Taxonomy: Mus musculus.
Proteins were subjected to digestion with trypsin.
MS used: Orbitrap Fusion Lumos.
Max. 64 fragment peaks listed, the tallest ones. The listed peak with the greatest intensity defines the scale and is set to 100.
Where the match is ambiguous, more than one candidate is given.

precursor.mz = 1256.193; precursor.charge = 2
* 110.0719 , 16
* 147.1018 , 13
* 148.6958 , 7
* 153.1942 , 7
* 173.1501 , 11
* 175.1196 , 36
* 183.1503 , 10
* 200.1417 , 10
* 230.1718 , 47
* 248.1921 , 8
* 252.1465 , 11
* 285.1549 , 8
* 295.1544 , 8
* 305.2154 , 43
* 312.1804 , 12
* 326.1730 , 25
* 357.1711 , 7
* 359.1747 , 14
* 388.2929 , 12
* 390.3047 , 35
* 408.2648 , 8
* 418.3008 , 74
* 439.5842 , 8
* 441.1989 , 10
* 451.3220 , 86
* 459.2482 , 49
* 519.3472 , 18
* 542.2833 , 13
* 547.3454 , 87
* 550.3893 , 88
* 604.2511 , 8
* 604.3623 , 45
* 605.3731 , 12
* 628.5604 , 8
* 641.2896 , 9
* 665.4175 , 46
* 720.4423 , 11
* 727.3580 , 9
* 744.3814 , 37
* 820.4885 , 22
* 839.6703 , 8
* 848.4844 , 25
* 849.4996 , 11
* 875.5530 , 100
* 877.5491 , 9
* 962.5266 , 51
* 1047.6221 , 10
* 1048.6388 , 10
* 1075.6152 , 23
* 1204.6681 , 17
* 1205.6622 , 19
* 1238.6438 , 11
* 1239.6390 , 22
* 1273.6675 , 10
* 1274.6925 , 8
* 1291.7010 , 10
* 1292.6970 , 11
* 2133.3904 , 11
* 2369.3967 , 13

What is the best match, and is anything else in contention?
(tmtpro)-LEGPFNIESVMDPIDVK(tmtpro) (confidence 0.99)

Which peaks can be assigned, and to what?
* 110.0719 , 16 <unassigned>
* 147.1018 , 13 <unassigned>
* 148.6958 , 7 <unassigned>
* 153.1942 , 7 <unassigned>
* 173.1501 , 11 <unassigned>
* 175.1196 , 36 <unassigned>
* 183.1503 , 10 <unassigned>
* 200.1417 , 10 <unassigned>
* 230.1718 , 47 <unassigned>
* 248.1921 , 8 <unassigned>
* 252.1465 , 11 <unassigned>
* 285.1549 , 8 <unassigned>
* 295.1544 , 8 <unassigned>
* 305.2154 , 43 <intact tag>
* 312.1804 , 12 <unassigned>
* 326.1730 , 25 <internal-DPI>
* 357.1711 , 7 <unassigned>
* 359.1747 , 14 <internal-PFN>
* 388.2929 , 12 <unassigned>
* 390.3047 , 35 <a1>
* 408.2648 , 8 <unassigned>
* 418.3008 , 74 <b1>
* 439.5842 , 8 <unassigned>
* 441.1989 , 10 <internal-DPID>
* 451.3220 , 86 <y1>
* 459.2482 , 49 <unassigned>
* 519.3472 , 18 <a2>
* 542.2833 , 13 <unassigned>
* 547.3454 , 87 <b2>
* 550.3893 , 88 <y2>
* 604.2511 , 8 <unassigned>
* 604.3623 , 45 <b3>
* 605.3731 , 12 <unassigned>
* 628.5604 , 8 <unassigned>
* 641.2896 , 9 <unassigned>
* 665.4175 , 46 <y3>
* 720.4423 , 11 <unassigned>
* 727.3580 , 9 <unassigned>
* 744.3814 , 37 <unassigned>
* 820.4885 , 22 <a5>
* 839.6703 , 8 <unassigned>
* 848.4844 , 25 <b5>
* 849.4996 , 11 <unassigned>
* 875.5530 , 100 <y5>
* 877.5491 , 9 <unassigned>
* 962.5266 , 51 <b6>
* 1047.6221 , 10 <a7>
* 1048.6388 , 10 <unassigned>
* 1075.6152 , 23 <b7>
* 1204.6681 , 17 <b8>
* 1205.6622 , 19 <b8 isotope>
* 1238.6438 , 11 <unassigned>
* 1239.6390 , 22 <unassigned>
* 1273.6675 , 10 <b9-H2O>
* 1274.6925 , 8 <unassigned>
* 1291.7010 , 10 <b9>
* 1292.6970 , 11 <b9 isotope>
* 2133.3904 , 11 <unassigned>
* 2369.3967 , 13 <unassigned>

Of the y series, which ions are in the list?
y1, y2, y3 and y5.